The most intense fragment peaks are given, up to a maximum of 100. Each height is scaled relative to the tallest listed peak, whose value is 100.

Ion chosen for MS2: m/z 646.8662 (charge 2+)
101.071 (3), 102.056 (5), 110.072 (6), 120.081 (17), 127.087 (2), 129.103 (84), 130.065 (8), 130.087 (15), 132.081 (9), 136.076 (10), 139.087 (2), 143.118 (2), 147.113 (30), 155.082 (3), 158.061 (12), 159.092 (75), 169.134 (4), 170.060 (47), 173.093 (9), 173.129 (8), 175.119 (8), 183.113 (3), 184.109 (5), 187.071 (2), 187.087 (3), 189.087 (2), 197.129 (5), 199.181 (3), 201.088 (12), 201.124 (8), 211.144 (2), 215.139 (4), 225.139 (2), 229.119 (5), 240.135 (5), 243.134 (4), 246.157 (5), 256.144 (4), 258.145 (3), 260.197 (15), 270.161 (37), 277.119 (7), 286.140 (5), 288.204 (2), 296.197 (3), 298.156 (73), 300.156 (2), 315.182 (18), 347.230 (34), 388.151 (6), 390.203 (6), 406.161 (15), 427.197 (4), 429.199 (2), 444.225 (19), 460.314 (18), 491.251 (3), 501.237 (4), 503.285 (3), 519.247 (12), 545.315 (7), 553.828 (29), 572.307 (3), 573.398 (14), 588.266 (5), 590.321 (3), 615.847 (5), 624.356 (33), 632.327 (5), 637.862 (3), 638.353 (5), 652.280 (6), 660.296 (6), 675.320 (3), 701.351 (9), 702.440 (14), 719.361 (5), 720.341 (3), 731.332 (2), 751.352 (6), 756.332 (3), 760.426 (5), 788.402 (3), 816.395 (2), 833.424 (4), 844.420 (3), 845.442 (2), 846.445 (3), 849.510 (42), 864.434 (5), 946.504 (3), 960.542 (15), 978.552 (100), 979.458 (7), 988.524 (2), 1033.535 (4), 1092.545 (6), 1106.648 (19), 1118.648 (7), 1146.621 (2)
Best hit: WKEFEIISLK
Confidence: 99%
PTMs: none
Chemical formula: C63H97N13O16
Calculated mass: 1291.7176 Da
Cleavages seen: 9 of 9
Order not fixed by the main ion series: none
Marked peaks:
* 102.056 = immonium E
* 120.081 = immonium F
* 129.103 = y1-H2O
* 130.087 = y1-NH3
* 147.113 = y1
* 159.092 = immonium W
* 173.129 = int(IS-CO)
* 183.113 = int(IS-H2O)
* 201.124 = int(IS)
* 215.139 = int(EI-CO)
* 240.135 = int(KE-H2O)
* 243.134 = int(EI)
* 258.145 = int(KE)
* 260.197 = y2
* 277.119 = int(EF)
* 298.156 = b2-NH3
* 315.182 = b2
* 347.230 = y3
* 388.151 = int(EFE-H2O)
* 390.203 = int(FEI)
* 406.161 = int(EFE)
* 427.197 = b3-NH3
* 444.225 = b3
* 460.314 = y4
* 503.285 = int(FEII)
* 519.247 = int(EFEI)
* 545.315 = y9-NH3²⁺
* 553.828 = y9²⁺
* 573.398 = y5
* 637.862 = precursor-H2O²⁺
* 638.353 = precursor-NH3²⁺
* 702.440 = y6
* 720.341 = b5
* 816.395 = b6-NH3
* 833.424 = b6
* 849.510 = y7
* 946.504 = b7
* 960.542 = y8-H2O
* 978.552 = y8
* 1033.535 = b8
* 1106.648 = y9
* 1146.621 = b9

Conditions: The sample was obtained from Homo sapiens. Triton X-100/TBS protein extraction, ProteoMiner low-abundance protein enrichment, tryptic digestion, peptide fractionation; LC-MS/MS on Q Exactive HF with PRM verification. Sample details: material: bladder tissue; method: LC-MS/MS, Q Exactive HF. The sample was digested using trypsin. Fragmentation used: HCD.